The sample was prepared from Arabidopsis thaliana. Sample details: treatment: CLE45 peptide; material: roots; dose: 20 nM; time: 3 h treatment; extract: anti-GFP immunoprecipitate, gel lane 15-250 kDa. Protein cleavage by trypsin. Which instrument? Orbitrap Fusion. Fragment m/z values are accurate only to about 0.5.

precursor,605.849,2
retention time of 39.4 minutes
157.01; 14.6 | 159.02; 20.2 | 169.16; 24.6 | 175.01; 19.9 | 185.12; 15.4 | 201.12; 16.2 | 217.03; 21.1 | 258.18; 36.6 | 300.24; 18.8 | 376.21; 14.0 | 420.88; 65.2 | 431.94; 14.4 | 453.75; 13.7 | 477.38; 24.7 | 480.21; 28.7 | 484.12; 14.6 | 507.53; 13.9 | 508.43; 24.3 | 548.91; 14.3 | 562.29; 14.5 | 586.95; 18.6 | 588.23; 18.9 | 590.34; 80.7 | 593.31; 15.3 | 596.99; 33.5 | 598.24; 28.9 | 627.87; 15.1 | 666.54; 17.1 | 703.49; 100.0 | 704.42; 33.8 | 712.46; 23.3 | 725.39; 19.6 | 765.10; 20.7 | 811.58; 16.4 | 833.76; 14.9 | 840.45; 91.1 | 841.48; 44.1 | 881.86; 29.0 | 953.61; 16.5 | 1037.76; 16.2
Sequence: SGLLHISNITR
Reliability: very strong
Modifications: none
Precursor neutral mass: 1209.683 Da
Order not shown by the fragments: G2-L3, S7-T10
Peak identities:
175.01 y1
258.18 b3
420.88 y7^2
477.38 y8^2
508.43 b5
562.29 y10^2
590.34 y5
596.99 precursor-H2O^2
703.49 y6
704.42 y6 13C
840.45 y7
841.48 y7 13C
953.61 y8